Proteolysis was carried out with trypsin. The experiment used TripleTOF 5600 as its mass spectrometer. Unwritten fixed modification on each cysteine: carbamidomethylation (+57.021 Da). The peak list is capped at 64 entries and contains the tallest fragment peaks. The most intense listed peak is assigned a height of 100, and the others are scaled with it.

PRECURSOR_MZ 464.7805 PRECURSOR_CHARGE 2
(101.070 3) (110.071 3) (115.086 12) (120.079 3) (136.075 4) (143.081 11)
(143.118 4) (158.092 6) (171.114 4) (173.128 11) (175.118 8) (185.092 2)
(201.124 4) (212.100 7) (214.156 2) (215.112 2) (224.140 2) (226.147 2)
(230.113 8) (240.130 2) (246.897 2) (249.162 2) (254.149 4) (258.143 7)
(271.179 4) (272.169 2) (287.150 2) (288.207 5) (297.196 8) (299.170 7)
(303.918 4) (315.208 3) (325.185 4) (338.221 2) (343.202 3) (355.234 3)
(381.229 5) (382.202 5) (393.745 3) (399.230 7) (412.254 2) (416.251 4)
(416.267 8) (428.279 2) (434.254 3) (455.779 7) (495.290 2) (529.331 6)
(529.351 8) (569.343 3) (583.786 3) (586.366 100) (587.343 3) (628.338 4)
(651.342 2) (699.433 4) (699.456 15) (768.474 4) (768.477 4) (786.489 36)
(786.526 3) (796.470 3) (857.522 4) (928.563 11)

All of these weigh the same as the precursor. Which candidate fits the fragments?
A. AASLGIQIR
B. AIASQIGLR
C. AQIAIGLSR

Answer: A (AASLGIQIR). The b and y ion matches total 12 for A, 5 for B and 2 for C.

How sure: 0.99
Annotated peaks: immonium Q = 101.070; a2 = 115.086; b2 = 143.081; internal-LG-CO = 143.118; y1-NH3 = 158.092; internal-LG = 171.114; internal-SL-CO = 173.128; y1 = 175.118; internal-SL = 201.124; b3-H2O = 212.100; b3 = 230.113; y2-NH3 = 271.179; y2 = 288.207; b4-H2O = 325.185; b4 = 343.202; internal-IQI = 355.234; b5-H2O = 382.202; y7++ = 393.745; y3-NH3 = 399.230; internal-LGIQ = 412.254; y3 = 416.267; precursor-H2O++ = 455.779; b6-H2O = 495.290; y4 = 529.351; y5-NH3 = 569.343; y5 = 586.366; y6 = 699.456; y7-H2O = 768.474; y7 = 786.489; y8 = 857.522; precursor = 928.563